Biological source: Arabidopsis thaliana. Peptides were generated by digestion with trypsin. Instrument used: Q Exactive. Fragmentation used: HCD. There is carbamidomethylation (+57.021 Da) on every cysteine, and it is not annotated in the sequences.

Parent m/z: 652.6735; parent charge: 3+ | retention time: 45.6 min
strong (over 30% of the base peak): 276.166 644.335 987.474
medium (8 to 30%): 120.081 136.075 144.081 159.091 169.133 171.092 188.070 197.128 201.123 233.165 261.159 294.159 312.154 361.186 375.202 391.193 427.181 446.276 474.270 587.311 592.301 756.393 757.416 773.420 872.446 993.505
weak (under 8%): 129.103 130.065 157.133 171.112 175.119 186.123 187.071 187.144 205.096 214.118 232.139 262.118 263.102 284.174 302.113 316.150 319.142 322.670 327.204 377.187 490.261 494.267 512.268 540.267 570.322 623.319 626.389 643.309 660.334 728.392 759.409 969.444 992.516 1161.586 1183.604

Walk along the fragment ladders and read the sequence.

The precursor at m/z 652.6735, charge 3+, has a neutral mass of 1954.999 Da.

The y series is read from the C-terminus and starts from water plus a proton (19.018):
y1 175.119: +156.101 = R
y2 276.166: +101.047 = T
y3 391.193: +115.027 = D
y4 490.261: +99.068 = V
y5 587.311: +97.050 = P
y6 644.335: +57.024 = G
y7 757.416: +113.081 = L/I
y8 872.446: +115.030 = tentatively D
y9 987.474: +115.028 = D
y11 1183.604: +196.130 = a gap consistent with P + V
MH+ exceeds the last y ion by 772.40, corresponding to an unread stretch

b series, reading in from the N-terminus, initial value a proton (1.007):
b2 261.159: +260.152 = a gap consistent with F + L/I
b3 375.202: +114.043 = N
b4 474.270: +99.068 = V
b 773.420: +299.150 = a gap consistent with L/I + W

These steps get as far as [260.152 Da]NV[299.150 Da][196.130 Da]D[115.030 Da]LGPVDTR, leaving the gaps open. L stands for leucine or isoleucine, which have the same mass.

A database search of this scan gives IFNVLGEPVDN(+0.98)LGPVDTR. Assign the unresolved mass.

Gap 260.152 -> IF (260.152)
Gap 299.150 -> LGE (299.148)
Gap 196.130 -> PV (196.121)
Gap 115.030 -> N(+0.98) (115.027)
Calculated mass 1955.000 Da; observed 1954.999 Da.

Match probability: 99%
Annotated peaks: 120.081 is Imm-F | 169.133 is int PV-CO | 171.112 is int LG | 175.119 is y1 | 186.123 is int NV-CO | 187.071 is int GE | 197.128 is int PV | 214.118 is int NV | 233.165 is a2 | 261.159 is b2 | 262.118 is int FN | 276.166 is y2 | 294.159 is y5^2 | 312.154 is int PVD | 316.150 is int VDT | 322.670 is y6^2 | 327.204 is int NVL | 361.186 is int FNV | 375.202 is b3 | 391.193 is y3 | 427.181 is int PVDN(+0.98) | 446.276 is a4 | 474.270 is b4 | 490.261 is y4 | 540.267 is int PVDN(+0.98)L | 587.311 is y5 | 592.301 is y11^2 | 644.335 is y6 | 756.393 is b7-NH3 | 757.416 is y7 | 773.420 is b7 | 872.446 is y8 | 987.474 is y9 | 1183.604 is y11